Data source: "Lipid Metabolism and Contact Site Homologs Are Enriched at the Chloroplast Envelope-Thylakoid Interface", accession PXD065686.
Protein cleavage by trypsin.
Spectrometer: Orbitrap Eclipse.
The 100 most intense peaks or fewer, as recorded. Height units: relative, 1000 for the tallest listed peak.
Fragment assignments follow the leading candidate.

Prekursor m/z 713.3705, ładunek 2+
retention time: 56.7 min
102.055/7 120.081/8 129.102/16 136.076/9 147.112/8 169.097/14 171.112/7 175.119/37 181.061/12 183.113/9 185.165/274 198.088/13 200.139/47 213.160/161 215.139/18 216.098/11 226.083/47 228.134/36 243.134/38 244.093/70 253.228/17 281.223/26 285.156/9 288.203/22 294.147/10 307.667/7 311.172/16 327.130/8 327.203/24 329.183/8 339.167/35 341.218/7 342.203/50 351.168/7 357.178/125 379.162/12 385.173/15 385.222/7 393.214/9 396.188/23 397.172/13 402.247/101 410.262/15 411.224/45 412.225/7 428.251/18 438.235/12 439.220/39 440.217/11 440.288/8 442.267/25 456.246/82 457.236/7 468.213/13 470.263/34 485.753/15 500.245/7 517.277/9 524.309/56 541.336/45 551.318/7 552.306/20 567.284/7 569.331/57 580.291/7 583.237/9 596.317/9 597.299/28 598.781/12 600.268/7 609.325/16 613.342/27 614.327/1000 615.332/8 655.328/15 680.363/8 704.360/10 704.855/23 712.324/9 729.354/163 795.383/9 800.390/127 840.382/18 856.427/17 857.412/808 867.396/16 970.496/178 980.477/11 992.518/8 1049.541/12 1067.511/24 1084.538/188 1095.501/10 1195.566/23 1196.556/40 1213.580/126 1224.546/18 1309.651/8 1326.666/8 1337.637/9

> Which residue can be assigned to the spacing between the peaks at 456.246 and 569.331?
The interval measures 113.085 and matches leucine or isoleucine (L/I), residue mass 113.084.

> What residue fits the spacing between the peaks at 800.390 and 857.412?
Spacing 57.022 -> glycine (G), residue mass 57.021.

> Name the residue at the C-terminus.
Arginine [R].

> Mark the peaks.
mz,ion
102.055,immonium E
171.112,int. LG
175.119,y1
185.165,a2
200.139,int. NL-CO
213.160,b2
215.139,int. LE-CO
216.098,int. EN-CO
226.083,int. EN-H2O
228.134,int. NL
243.134,int. LE
244.093,int. EN
285.156,int. NLG
288.203,y2
327.130,int. PN[Deamidated]N
339.167,int. LEN-H2O
342.203,b3
357.178,int. LEN
385.222,y3-NH3
402.247,y3
428.251,a4
438.235,b4-H2O
439.220,b4-NH3
440.217,int. PN[Deamidated]NI
456.246,b4
470.263,int. LENL
485.753,y9++
500.245,y4-NH3
517.277,y4
541.336,a5
551.318,b5-H2O
552.306,b5-NH3
569.331,b5
597.299,y5-NH3
598.781,y11-NH3++
609.325,b6-NH3
614.327,y5
615.332,y5 isotope
655.328,y12-NH3++
680.363,b7-NH3
704.360,prec-H2O++
704.855,prec-NH3++
729.354,y6
795.383,b8-NH3
800.390,y7
840.382,y8-NH3
857.412,y8
970.496,y9
1067.511,y10-NH3
1084.538,y10
1195.566,y11-H2O
1196.556,y11-NH3
1213.580,y11
1309.651,y12-NH3
1326.666,y12

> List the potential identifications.
  VLENLGADPN[Deamidated]NIR (prob. 95%)

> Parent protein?
Uncharacterized protein (KIW84_071019, A0A9D4VH92, Pisum sativum), residues 218 to 230.